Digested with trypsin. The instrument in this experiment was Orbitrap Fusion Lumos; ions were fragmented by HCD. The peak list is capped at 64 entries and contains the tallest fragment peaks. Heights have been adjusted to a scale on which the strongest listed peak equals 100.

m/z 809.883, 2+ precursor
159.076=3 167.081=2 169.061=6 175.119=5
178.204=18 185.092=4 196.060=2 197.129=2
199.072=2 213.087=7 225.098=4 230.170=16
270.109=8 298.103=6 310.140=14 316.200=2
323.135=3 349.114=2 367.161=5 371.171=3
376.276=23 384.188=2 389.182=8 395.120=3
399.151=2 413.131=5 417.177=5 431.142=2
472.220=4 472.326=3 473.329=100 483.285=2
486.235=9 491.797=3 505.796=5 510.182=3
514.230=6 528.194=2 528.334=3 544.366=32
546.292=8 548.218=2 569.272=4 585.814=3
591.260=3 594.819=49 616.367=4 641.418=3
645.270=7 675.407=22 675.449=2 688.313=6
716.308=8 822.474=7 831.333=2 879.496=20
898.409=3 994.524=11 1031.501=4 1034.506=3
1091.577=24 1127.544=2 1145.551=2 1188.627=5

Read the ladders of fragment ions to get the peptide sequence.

Converting the precursor at m/z 809.883 (2+) to neutral mass gives 1617.751 Da.

The y ions, taken from the C-terminus, build up from water plus a proton (19.018):
y1 376.276: +357.258 = K(+229.16)
y2 473.329: +97.053 = P
y3 544.366: +71.037 = A
y4 675.407: +131.041 = M
y5 822.474: +147.067 = F
y6 879.496: +57.022 = G
y7 994.524: +115.028 = D
y8 1091.577: +97.053 = P
y9 1188.627: +97.050 = P
Step from the last y ion to MH+: 430.13 = a gap, left open

Beginning at a proton (1.007), read the b ions from the N-terminus:
b(n) 431.142: +430.135 = a gap, left open
b(n) 528.194: +97.052 = P

The steps fix {430.135}PPDGFMAPK[TMT6plex], where a mass stands for residues that they leave open.

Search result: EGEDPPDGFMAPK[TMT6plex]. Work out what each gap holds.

430.135 = EGED (calculated 430.134)
Its calculated mass is 1617.755 Da, and the precursor gives 1617.751.

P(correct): 0.99
Annotated peaks:
473.329,y2
594.819,y9 2+
544.366,y3
1091.577,y8
376.276,y1
675.407,y4
879.496,y6
230.170,intact tag
310.140,int. DPP
994.524,y7
270.109,int. PDG
546.292,y8 2+
645.270,int. PPDGFM
213.087,int. DP
822.474,y5
514.230,int. PPDGF
298.103,b3-H2O
169.061,b2-H2O
417.177,int. PDGF
413.131,b4-H2O
367.161,int. PPDG
1188.627,y9
185.092,int. DP-CO
510.182,b5-H2O
585.814,y9-H2O 2+
159.076,a2
399.151,int. GEDP
548.218,int. PDGFM
528.194,b5
431.142,b4